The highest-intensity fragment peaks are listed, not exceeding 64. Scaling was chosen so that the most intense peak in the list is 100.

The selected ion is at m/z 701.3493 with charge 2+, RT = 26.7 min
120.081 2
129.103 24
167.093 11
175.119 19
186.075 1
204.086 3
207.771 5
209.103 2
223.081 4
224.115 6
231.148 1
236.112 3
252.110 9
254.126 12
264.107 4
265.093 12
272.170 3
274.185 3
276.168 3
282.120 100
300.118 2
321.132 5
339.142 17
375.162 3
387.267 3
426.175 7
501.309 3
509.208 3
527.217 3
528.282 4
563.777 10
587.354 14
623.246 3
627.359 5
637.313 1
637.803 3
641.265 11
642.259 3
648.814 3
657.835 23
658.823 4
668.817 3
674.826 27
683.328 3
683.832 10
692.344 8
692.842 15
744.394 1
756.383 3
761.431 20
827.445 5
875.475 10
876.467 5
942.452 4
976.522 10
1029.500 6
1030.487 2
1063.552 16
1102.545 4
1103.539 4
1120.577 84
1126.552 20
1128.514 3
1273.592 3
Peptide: SH(+57.02)GSTNPYNLVR
Reliability: 70%
Neutral mass: 1400.684 Da
Fragment annotation: 175.119 = y1, 224.115 = internal H(+57.02)G-CO, 252.110 = internal H(+57.02)G, 254.126 = a2, 264.107 = b2-H2O, 274.185 = y2, 282.120 = b2, 321.132 = b6++, 339.142 = b3, 387.267 = y3, 426.175 = b4, 501.309 = y4, 509.208 = b5-H2O, 527.217 = b5, 623.246 = b6-H2O, 641.265 = b6, 657.835 = y11++, 692.344 = prec-H2O++, 692.842 = prec-NH3++, 761.431 = y6, 875.475 = y7, 976.522 = y8, 1063.552 = y9, 1103.539 = y10-NH3, 1120.577 = y10, 1128.514 = b10

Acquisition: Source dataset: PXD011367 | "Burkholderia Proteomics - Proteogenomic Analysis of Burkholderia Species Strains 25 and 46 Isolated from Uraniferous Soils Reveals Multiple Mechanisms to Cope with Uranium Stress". The sample originates from Burkholderia sp. H5.7(2011). Recorded for this sample: strain: SRS-46; genome: SAMN08567954; material: cells; treatment: untreated (no uranium); dose: 0 µM uranium; time: 1 day; medium: 4 M medium with 0.04% yeast extract. The proteins had been digested by trypsin. MS used: Q Exactive.